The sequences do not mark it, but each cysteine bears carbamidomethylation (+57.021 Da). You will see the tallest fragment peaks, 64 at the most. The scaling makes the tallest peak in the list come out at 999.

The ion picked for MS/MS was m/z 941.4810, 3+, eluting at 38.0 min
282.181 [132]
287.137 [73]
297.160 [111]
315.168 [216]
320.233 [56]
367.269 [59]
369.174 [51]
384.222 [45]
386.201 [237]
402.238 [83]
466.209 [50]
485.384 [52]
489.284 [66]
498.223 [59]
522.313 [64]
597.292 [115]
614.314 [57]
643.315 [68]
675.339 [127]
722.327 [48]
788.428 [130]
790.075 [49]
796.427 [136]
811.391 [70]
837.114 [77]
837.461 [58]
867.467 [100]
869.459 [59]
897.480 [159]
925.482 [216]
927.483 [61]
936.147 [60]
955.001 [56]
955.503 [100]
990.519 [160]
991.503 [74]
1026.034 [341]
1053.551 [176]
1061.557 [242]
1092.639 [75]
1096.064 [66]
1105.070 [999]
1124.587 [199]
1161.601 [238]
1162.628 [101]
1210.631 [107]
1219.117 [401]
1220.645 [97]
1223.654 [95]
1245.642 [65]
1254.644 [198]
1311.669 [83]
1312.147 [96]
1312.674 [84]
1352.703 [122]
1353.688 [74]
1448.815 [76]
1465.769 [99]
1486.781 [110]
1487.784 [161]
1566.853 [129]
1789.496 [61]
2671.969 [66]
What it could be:
1. VTNAN[Deamidated]LSAAADNLTLEVAQHLGENTVR	98%
Calculated monoisotopic mass: 2821.4206 Da | Mass error: +0.2 ppm | Intensity explained: 68% | Cleavages seen: 20 of 26 | Order taken from the database: V1-T2, N12-L13, G22-E23, N24-R27
Ions assigned: 1105.070 y21++, 1219.117 y23++, 1026.034 y19++, 1061.557 y20++, 1161.601 y22++, 386.201 b4, 925.482 y8, 315.168 b3, 1124.587 y10, 1254.644 y24++, 1053.551 y9, 990.519 y18++, 897.480 y16++, 788.428 y7, 1566.853 y14, 675.339 y6, 1352.703 y12, 597.292 b6-NH3, 297.160 b3-H2O, 955.503 y17++ iso1, 1465.769 y13, 1223.654 y11, 1311.669 y25++, 1353.688 y26-NH3++, 287.137 TNA internal, 1096.064 y21-H2O++, 489.284 y4, 1245.642 y24-H2O++, 614.314 b6, 955.001 y17++, 369.174 b4-NH3

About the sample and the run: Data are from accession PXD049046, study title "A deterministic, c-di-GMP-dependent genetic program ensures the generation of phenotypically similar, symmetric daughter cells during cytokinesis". The sample analysed here came from Myxococcus xanthus. Conditions of this sample: material: cells; treatment: biotin 100 µM and cephalexin 35 µg/ml; time: 4 h; medium: 1% CTT liquid medium; extract: streptavidin enrichment of biotinylated proteins, on-bead tryptic digest. Digestion enzyme: trypsin. Mass spectrometer: Orbitrap Exploris 480. Fragmentation method: HCD.